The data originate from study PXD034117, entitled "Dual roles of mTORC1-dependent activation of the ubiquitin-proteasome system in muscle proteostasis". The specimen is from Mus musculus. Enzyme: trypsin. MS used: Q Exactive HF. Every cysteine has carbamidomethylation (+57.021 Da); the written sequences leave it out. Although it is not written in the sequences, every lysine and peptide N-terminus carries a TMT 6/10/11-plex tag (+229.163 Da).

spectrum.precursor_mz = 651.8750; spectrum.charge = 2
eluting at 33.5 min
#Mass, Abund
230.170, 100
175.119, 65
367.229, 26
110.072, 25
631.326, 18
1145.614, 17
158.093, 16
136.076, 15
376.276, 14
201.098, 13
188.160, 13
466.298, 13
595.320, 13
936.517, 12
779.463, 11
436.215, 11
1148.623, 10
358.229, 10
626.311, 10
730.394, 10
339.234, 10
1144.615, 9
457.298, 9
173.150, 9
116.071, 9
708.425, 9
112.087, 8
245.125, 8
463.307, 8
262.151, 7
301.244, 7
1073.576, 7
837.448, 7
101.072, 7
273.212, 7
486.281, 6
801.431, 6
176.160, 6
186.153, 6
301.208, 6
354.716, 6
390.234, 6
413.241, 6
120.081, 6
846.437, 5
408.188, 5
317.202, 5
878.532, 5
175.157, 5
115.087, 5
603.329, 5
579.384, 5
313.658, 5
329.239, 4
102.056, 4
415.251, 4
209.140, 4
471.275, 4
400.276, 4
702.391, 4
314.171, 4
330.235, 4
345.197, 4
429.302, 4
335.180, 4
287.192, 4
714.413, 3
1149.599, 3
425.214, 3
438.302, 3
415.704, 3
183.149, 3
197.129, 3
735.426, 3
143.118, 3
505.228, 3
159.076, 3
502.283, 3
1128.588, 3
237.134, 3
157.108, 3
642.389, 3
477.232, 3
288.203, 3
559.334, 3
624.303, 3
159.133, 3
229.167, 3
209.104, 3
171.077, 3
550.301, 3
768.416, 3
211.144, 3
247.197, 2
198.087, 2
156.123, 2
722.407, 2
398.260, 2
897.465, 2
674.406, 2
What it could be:
* HVIEAVYSR (99%)
PTMs: only the fixed ones | Formula: C56[13C]4H96N15[15N]O16 | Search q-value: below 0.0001 | Protein match: Protein phosphatase 1B (Ppm1b, P36993) | Location: 361-369 | Protein's organism: Mus musculus | Measured neutral mass: 1301.735 Da
Fragment matches: 175.119 = y1+, 262.151 = y2+, 425.214 = y3+, 595.320 = y5+, 837.448 = y7+, 936.517 = y8+, 367.229 = b1+, 466.298 = b2+, 579.384 = b3+, 708.425 = b4+, 354.716 = b4++, 779.463 = b5+, 390.234 = b5++, 878.532 = b6+, 157.108 = y1-H2O+, 158.093 = y1-NH3+, 245.125 = y2-NH3+, 408.188 = y3-NH3+, 339.234 = a1+, 438.302 = a2+, 314.171 = internal IEA, 413.241 = internal VIEA, 102.056 = imm(E), 110.072 = imm(H), 112.087 = imm(R-NH3), 136.076 = imm(Y), 230.170 = cleaved tag